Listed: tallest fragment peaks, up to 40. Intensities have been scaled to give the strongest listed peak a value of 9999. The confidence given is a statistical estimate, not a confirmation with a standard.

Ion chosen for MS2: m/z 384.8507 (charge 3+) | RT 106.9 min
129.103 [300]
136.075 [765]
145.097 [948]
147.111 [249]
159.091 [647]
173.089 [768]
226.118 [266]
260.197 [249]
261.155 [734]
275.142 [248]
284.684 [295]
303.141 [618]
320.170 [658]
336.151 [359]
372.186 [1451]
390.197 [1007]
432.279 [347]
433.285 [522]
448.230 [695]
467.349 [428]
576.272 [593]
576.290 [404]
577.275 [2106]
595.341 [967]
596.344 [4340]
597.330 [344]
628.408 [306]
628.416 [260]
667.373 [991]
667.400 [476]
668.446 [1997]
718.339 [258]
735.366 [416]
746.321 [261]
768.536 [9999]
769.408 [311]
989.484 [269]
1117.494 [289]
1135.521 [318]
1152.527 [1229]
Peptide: YRQEWENK
Probability: 99%
PTMs: none
Precursor mass error: -4.9 ppm
Matched intensity: 27%
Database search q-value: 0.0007
Source protein: CTP synthase (pyrG, O25116)
Protein positions: 476-483
Precursor neutral mass: 1151.530 Da
What each peak is: 577.275 (b4), 372.186 (y3-H2O), 390.197 (y3), 136.075 (Y immonium), 261.155 (y2), 448.230 (b3), 320.170 (b2), 159.091 (W immonium), 303.141 (b2-NH3), 576.272 (y4), 129.103 (y1-H2O), 989.484 (y7), 746.321 (b5-NH3), 147.111 (y1)

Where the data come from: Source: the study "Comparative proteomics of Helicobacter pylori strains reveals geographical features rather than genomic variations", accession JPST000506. Sample details: organism: Helicobacter pylori. Protease: trypsin.